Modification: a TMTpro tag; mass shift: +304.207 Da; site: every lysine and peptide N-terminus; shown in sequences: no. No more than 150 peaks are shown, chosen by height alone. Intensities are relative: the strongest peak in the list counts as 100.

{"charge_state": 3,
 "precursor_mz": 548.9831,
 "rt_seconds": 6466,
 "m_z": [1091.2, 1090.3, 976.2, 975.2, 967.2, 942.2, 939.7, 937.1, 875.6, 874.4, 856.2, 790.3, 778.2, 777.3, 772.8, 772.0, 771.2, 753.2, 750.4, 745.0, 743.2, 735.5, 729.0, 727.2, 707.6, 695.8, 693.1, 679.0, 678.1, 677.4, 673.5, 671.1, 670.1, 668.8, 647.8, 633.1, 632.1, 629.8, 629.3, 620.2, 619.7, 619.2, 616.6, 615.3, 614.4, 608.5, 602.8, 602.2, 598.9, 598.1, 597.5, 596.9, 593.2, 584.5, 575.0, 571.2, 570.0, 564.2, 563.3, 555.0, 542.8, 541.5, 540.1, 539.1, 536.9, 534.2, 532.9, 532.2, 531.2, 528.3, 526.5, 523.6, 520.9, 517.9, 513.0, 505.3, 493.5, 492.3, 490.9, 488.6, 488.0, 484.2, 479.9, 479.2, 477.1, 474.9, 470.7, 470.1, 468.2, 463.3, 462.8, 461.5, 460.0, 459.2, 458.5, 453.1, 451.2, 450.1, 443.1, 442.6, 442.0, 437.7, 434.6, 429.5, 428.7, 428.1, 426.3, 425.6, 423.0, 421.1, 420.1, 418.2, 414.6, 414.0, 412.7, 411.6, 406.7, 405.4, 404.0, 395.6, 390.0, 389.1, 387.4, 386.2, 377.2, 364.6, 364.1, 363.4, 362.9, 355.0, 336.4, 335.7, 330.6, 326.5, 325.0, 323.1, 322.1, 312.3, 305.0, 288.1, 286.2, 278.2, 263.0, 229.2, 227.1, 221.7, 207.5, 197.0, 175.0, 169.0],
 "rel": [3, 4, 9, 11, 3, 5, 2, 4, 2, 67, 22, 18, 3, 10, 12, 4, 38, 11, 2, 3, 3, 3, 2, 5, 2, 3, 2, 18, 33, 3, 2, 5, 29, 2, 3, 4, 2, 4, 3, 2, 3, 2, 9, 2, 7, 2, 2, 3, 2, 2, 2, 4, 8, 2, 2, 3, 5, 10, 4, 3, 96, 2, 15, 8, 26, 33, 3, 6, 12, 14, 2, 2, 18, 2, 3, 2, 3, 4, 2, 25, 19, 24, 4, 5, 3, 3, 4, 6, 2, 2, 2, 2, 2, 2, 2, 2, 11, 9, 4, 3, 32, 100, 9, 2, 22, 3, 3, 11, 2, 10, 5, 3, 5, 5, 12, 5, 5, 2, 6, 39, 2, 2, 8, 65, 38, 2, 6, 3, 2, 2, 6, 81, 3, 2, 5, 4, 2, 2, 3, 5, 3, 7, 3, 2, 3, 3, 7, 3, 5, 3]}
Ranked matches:
1. HLDTPVQYVIR, 0.99
Modified residues: only the fixed ones
Theoretical neutral mass: 1643.9320 Da
Precursor mass error: -2.7 ppm
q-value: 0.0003
Fragment ions: 175.0 [y1], 678.1 [y5], 777.3 [y6], 874.4 [y7], 437.7 [y7++], 488.6 [y8++], 1090.3 [y9], 442.0 [b1], 670.1 [b3], 335.7 [b3++], 771.2 [b4], 386.2 [b4++], 434.6 [b5++], 484.2 [b6++], 753.2 [b4-H2O], 425.6 [b5-H2O++], 539.1 [b7-H2O++], 542.8 [prec-H2O+++], 671.1 [b3 isotope], 679.0 [y5 isotope], 772.0 [b4 isotope], 778.2 [y6 isotope], 1091.2 [y9 isotope]

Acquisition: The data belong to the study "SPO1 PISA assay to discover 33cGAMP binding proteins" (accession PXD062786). The sample was sourced from Bacillus phage SPO1. Sample details: material: phage-infected cell lysate; extract: soluble protein after heat treatment (PISA); multiplexed conditions: buffer control, 3′3′-cGAMP 200 µM, 3′3′-cGG 200 µM; heat gradient 48–58 °C. Digestion: trypsin. The spectra come from Orbitrap Eclipse, and fragmentation was by CID. Fragments were measured at unit resolution, so match them within 0.5 m/z.